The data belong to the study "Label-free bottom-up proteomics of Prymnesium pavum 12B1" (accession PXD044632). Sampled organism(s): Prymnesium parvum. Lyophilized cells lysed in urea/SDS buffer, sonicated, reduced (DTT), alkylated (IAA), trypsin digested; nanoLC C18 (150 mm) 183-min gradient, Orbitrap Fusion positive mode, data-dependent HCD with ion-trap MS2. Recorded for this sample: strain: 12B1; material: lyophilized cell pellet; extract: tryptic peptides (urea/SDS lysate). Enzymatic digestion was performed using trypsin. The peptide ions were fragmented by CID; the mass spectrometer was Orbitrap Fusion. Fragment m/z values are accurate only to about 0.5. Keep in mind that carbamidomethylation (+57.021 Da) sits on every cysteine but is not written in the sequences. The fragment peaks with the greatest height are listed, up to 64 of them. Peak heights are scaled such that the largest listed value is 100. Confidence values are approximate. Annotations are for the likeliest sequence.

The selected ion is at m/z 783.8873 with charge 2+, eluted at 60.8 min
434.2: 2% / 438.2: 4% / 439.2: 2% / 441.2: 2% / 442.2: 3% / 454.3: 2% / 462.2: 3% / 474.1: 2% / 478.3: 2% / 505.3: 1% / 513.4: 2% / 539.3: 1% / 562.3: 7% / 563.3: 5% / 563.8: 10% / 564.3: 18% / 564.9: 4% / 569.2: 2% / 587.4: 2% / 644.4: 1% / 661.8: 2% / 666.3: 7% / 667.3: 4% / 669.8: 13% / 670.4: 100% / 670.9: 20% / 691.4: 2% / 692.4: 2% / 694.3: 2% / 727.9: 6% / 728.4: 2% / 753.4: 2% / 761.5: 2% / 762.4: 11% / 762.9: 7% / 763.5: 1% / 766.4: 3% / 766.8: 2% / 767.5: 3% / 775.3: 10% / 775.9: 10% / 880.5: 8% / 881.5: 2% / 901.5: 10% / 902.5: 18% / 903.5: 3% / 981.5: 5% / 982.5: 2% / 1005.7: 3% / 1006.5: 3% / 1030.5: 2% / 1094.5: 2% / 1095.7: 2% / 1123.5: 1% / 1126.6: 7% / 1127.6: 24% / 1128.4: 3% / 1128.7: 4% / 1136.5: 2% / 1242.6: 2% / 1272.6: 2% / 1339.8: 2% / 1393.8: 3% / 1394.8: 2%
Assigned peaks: y4 = 434.2; y6 = 562.3; y7 = 691.4; y9 = 901.5; y11 = 1126.6; y11(2+) = 564.3; y13(2+) = 669.8; b4 = 441.2; b6 = 666.3; y9-H2O(2+) = 442.2; b6 13C = 667.3
Peptide call: LDPDPQPLEGAATSR, very strong
Formula: C66H107N19O25
Intensity explained: 19%
Bond coverage: 6 of 14
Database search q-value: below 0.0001
Observed mass: 1565.760 Da
Order not fixed by the main ion series: L1-D2, P3-D4, P5-Q6, P7-L8, G10-A11, A12-R15